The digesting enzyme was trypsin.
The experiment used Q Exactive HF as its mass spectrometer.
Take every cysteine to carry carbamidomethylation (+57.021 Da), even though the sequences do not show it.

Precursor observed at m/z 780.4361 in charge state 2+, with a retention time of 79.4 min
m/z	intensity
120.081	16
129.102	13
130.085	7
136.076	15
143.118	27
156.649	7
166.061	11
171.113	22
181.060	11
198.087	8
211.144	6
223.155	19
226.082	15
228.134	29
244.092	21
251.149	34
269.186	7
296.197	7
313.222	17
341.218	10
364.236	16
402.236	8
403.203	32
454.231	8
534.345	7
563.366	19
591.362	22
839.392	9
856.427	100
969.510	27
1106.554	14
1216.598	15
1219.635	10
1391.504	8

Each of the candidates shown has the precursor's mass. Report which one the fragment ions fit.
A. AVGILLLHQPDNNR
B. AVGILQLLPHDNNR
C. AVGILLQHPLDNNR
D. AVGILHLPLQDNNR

D, sequence AVGILHLPLQDNNR. b and y ions matched to peaks: 6 for A, 6 for B, 6 for C and 9 for D.

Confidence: secure
Labelled peaks: 143.118 [a_2], 171.113 [b_2], 211.144 [int LP], 223.155 [int LH-28], 228.134 [b_3], 244.092 [int QD], 251.149 [int LH], 313.222 [a_4], 341.218 [b_4], 364.236 [int ILH], 403.203 [y_3], 454.231 [int PLQD], 563.366 [a_6], 591.362 [b_6], 839.392 [y_7-17], 856.427 [y_7], 969.510 [y_8], 1106.554 [y_9], 1219.635 [y_10]